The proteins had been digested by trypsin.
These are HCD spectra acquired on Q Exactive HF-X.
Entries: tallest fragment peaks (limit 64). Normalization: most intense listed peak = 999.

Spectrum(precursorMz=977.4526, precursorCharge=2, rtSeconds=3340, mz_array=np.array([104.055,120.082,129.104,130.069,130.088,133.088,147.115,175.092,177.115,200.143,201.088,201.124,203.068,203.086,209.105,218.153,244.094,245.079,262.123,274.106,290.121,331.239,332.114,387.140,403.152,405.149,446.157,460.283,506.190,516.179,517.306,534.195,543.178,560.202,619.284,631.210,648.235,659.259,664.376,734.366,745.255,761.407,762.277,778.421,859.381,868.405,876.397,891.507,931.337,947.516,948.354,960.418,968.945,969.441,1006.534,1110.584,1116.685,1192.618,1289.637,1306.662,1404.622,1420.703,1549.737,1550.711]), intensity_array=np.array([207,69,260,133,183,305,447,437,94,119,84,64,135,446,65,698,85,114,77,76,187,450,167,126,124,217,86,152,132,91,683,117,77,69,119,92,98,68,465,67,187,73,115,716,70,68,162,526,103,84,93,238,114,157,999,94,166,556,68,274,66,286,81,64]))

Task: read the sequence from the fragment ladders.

Taking the precursor at m/z 977.4526 with its charge of 2+, we get a neutral mass of 1952.891 Da.

Reading the y ions from the C-terminus, with water plus a proton (19.018) as the start:
y1 147.115: +128.097 = K
y2 218.153: +71.038 = A
y3 331.239: +113.086 = L/I
y4 460.283: +129.044 = E
y5 517.306: +57.023 = G
y6 664.376: +147.070 = F
y7 778.421: +114.045 = N
y8 891.507: +113.086 = L/I
y9 1006.534: +115.027 = D
y10 1192.618: +186.084 = W
y11 1306.662: +114.044 = N
y12 1420.703: +114.041 = N
y13 1549.737: +129.034 = E
From the last y ion to the intact peptide (MH+): 404.16 = residues not identified by this step

b series (read from the N-terminus; start 1.007, a proton):
b2 203.086: +202.079 = possibly A + M, or D + S, or T + T (order not shown)
b3 290.121: +87.035 = S
b4 405.149: +115.028 = D
b5 534.195: +129.046 = E
b6 648.235: +114.040 = N
b7 762.277: +114.042 = N

These steps get as far as [202.079 Da]SDENNWDLNFGELAK, leaving the gaps open. Leu and Ile weigh the same, so both are written L.

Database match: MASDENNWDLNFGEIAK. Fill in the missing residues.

MA weighs 202.078, for the gap of 202.079.
The peptide's calculated mass is 1952.857 Da.

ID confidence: very high
Peak labels:
104.055  Imm-M
120.082  Imm-F
129.104  y(1)-H2O
130.088  y(1)-NH3
147.115  y(1)
175.092  a(2)
200.143  y(2)-H2O
201.124  y(2)-NH3
203.068  SD internal
203.086  b(2)
218.153  y(2)
244.094  EN internal
245.079  DE internal
262.123  a(3)
274.106  ASD internal
290.121  b(3)
331.239  y(3)
332.114  SDE internal
387.140  b(4)-H2O
403.152  ASDE internal
405.149  b(4)
446.157  SDEN internal
460.283  y(4)
516.179  b(5)-H2O
517.306  y(5)
534.195  b(5)
631.210  b(6)-NH3
648.235  b(6)
664.376  y(6)
745.255  b(7)-NH3
762.277  b(7)
778.421  y(7)
891.507  y(8)
931.337  b(8)-NH3
968.945  p-NH3²⁺
969.441  p-NH3²⁺ M+1
1006.534  y(9)
1192.618  y(10)
1289.637  y(11)-NH3
1306.662  y(11)
1420.703  y(12)
1549.737  y(13)